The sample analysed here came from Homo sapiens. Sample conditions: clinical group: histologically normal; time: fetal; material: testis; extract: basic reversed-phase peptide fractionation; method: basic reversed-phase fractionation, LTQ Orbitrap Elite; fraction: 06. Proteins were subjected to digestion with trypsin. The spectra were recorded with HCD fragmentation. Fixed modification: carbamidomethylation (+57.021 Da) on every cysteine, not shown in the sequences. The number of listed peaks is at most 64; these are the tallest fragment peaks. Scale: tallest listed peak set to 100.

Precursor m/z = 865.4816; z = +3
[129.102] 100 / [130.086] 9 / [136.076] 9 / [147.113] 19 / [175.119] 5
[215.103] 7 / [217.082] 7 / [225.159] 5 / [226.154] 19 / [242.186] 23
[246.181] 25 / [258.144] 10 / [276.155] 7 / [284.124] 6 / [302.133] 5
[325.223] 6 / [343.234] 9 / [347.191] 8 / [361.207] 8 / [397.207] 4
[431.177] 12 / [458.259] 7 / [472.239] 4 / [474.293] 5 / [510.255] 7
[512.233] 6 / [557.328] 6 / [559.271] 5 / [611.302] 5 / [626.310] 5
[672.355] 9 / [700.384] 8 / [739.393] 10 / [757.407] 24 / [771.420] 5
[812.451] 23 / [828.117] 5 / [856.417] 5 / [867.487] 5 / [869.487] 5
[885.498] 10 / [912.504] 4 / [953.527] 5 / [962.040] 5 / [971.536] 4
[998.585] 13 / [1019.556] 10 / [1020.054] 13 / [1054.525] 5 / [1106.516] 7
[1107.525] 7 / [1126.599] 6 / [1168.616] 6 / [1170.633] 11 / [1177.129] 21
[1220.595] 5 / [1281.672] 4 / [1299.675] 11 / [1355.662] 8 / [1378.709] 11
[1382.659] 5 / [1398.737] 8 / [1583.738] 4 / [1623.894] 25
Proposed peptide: LKTDVDVSLPKVEGDLKGPEIDVK
Reliability: 0.99
Modifications: none
Calculated monoisotopic mass: 2593.4214 Da
Explained intensity: 80%
Protein: Neuroblast differentiation-associated protein AHNAK (AHNAK, Q09666)
Residues: 1593-1616
Residues the ladder does not order: L1-K2, S8-L9, P10-K11, G14-D15, P19-E20
Fragment annotation: 129.102 = y1-H2O, 130.086 = y1-NH3, 147.113 = y1, 215.103 = int. DV, 217.082 = int. TD, 225.159 = b2-NH3, 226.154 = int. PK, 242.186 = b2, 246.181 = y2, 284.124 = int. GPE, 302.133 = int. DVS, 325.223 = b3-H2O, 343.234 = b3, 361.207 = y3, 397.207 = int. GPEI, 431.177 = int. TDVD, 458.259 = b4, 474.293 = y4, 557.328 = b5, 626.310 = int. PKVEGD, 672.355 = b6, 700.384 = y6, 739.393 = y7-H2O, 757.407 = y7, 771.420 = b7, 812.451 = y15^2, 867.487 = y8-H2O, 885.498 = y8, 912.504 = y17^2, 953.527 = b9-H2O, 962.040 = y18^2, 971.536 = b9, 998.585 = y9, 1019.556 = y19^2, 1020.054 = y19^2 isotope, 1126.599 = y21^2, 1168.616 = y22-NH3^2, 1170.633 = y11, 1177.129 = y22^2, 1281.672 = y12-H2O, 1299.675 = y12, 1398.737 = y13, 1623.894 = y15